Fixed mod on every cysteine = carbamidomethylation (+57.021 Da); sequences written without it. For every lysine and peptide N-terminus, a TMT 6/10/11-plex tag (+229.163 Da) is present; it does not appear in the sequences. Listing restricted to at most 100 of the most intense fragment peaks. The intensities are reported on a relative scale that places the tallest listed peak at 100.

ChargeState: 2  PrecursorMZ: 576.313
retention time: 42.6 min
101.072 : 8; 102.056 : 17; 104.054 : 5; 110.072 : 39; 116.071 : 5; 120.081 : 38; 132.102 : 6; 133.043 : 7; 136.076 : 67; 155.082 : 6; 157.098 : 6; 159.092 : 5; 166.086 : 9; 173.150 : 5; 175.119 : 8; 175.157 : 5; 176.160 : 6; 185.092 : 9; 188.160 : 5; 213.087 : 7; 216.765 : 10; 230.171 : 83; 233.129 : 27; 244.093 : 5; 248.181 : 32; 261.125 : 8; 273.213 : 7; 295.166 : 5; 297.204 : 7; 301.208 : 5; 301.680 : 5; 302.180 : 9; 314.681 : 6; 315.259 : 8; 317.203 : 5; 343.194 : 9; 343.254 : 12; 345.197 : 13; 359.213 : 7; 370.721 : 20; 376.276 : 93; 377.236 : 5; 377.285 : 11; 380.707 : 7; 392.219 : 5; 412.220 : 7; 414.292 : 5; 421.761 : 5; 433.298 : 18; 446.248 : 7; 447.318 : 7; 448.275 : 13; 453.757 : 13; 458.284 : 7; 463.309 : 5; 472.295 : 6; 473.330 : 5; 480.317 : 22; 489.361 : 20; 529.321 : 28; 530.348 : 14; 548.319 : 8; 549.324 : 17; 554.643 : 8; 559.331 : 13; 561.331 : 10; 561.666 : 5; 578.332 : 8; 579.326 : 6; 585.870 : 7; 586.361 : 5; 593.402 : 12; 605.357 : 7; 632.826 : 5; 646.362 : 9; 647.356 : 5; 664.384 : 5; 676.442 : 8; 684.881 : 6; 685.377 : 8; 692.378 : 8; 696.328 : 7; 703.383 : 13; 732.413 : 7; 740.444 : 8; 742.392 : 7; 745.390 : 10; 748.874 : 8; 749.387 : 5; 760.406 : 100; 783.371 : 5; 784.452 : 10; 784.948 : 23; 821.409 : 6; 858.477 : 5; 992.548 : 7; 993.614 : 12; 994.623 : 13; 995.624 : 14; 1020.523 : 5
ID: ESLSGGPYL
Confidence in the match: very high
Elemental formula: C49[13C]4H83N10[15N]O17 | Matched intensity: 28% | Bond coverage: 8 of 8 | Order not fixed by the main ion series: none
Annotated peaks: 102.056 = immonium E, 132.102 = y1, 136.076 = immonium Y, 230.171 = intact tag, 295.166 = y2, 359.213 = b1, 392.219 = y3, 446.248 = b2, 559.331 = b3, 646.362 = b4, 685.377 = b5-H2O, 703.383 = b5, 732.413 = a6, 742.392 = b6-H2O, 760.406 = b6, 1020.523 = b8

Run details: Organism of origin: Rattus norvegicus. Sample conditions: material: adenohypophysis; multiplexed conditions: negative control and GnRH (gonadorelin) treated. The peptides come from proteins digested with trypsin. The fragmentation method was HCD, and the measurements were made on Q Exactive HF.